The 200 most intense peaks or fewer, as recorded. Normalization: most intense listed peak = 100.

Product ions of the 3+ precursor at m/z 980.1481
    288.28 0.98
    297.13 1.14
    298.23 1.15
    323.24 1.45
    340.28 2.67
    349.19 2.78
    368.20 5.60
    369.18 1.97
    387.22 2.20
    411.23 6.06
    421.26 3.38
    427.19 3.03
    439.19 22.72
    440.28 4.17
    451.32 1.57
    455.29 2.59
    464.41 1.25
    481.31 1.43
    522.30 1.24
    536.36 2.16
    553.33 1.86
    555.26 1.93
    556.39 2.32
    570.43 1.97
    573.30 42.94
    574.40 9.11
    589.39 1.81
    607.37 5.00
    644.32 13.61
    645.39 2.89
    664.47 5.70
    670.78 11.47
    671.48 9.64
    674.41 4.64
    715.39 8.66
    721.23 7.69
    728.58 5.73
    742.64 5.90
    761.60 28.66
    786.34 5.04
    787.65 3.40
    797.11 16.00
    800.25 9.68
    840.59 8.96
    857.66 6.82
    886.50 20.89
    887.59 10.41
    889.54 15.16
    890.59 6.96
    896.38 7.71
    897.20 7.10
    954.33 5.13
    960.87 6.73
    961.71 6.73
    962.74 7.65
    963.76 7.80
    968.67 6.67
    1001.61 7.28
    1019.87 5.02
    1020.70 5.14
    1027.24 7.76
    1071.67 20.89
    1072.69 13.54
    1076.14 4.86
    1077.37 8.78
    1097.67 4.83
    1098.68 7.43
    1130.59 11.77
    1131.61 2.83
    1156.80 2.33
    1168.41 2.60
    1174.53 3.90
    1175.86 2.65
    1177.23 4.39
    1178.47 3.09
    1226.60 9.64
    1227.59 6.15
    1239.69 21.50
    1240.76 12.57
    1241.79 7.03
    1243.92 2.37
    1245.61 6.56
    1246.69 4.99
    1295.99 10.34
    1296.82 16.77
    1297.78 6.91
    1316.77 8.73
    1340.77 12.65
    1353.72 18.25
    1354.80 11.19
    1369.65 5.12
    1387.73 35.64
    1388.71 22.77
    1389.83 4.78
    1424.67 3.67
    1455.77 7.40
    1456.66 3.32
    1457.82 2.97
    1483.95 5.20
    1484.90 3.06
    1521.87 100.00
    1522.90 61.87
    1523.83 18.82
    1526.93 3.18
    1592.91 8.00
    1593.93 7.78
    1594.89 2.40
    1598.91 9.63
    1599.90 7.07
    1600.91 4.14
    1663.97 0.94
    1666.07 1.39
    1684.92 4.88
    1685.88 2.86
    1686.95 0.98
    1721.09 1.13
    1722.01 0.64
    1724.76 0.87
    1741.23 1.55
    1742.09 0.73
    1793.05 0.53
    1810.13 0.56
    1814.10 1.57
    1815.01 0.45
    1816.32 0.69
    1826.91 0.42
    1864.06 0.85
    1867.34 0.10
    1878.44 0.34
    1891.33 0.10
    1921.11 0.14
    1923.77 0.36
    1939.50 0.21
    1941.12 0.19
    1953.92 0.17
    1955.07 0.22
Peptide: [Carbamidomethyl]-VKVWGNVGTVEWADPIEDPDPEVMAK, low; VK[Carbamidomethyl]VWGNVGTVEWADPIEDPDPEVMAK, very low
Too few site-determining ions to place the modification firmly.
Neutral mass: 2937.422 Da
Peak assignments under the best match: 349.19 y3, 674.41 y6, 886.50 y8, 1001.61 y9, 1130.59 y10, 1340.77 y12, 670.78 y12^2+, 1455.77 y13, 728.58 y13^2+, 1526.93 y14, 1156.80 y21^2+, 840.59 b7, 1097.67 b10, 1483.95 b13, 742.64 b13^2+, 1598.91 b14, 800.25 b14^2+, 1027.24 b18^2+, 1295.99 b23^2+, 1387.73 b25-H2O^2+, 1226.60 b11 or y11-NH3, 887.59 y8 isotope, 1131.61 y10 isotope, 1456.66 y13 isotope, 1484.90 b13 isotope, 1599.90 b14 isotope

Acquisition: Species in the dataset: Homo sapiens and Mus musculus. The protein sample was treated with trypsin for digestion. Fragment masses are of low resolution, good to about 0.5 m/z.